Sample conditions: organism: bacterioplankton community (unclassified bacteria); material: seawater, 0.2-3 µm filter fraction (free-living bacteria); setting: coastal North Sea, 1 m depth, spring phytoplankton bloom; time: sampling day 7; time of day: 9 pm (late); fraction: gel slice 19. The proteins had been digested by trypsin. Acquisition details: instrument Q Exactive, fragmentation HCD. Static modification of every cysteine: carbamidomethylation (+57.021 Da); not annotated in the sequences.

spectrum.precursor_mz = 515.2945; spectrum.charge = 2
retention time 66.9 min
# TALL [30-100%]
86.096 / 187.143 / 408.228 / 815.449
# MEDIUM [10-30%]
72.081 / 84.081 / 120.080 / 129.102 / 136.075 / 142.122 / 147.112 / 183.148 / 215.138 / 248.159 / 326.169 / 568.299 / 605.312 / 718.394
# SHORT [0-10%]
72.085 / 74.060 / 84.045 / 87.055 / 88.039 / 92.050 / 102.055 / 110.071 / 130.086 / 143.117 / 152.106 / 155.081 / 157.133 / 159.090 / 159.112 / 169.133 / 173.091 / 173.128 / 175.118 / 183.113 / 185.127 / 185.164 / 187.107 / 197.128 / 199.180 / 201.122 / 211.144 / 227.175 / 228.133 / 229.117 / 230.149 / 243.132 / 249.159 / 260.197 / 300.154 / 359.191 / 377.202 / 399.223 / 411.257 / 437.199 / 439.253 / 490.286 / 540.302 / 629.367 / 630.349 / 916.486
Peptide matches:
1. LTPLDIETK (confident, 99%)
PTMs: none; Formula: C46H80N10O16; Theoretical neutral mass: 1028.5754 Da; Precursor mass error: -0.9 ppm; Intensity explained: 71%; Backbone bonds with an ion: 7 of 8; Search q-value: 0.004; Residues whose order the peaks leave open: L1-T2
Fragment matches:
imm(T) 74.060
imm(E-H2O) 84.045
imm(K-NH3) 84.081
imm(L/I) 86.096
imm(D) 88.039
imm(E) 102.055
y1-H2O 129.102
y1-NH3 130.086
y1 147.112
int. PL-CO 183.148
a2 187.143
b2-H2O 197.128
int. LD-CO 201.122
int. PL 211.144
b2 215.138
int. LD 229.117
y2-H2O 230.149
int. IE 243.132
y2 248.159
int. PLD 326.169
y3-H2O 359.191
y3 377.202
y7-H2O²⁺ 399.223
y7²⁺ 408.228
int. PLDI 439.253
y4 490.286
b5 540.302
int. PLDIE 568.299
y5 605.312
y6 718.394
y7 815.449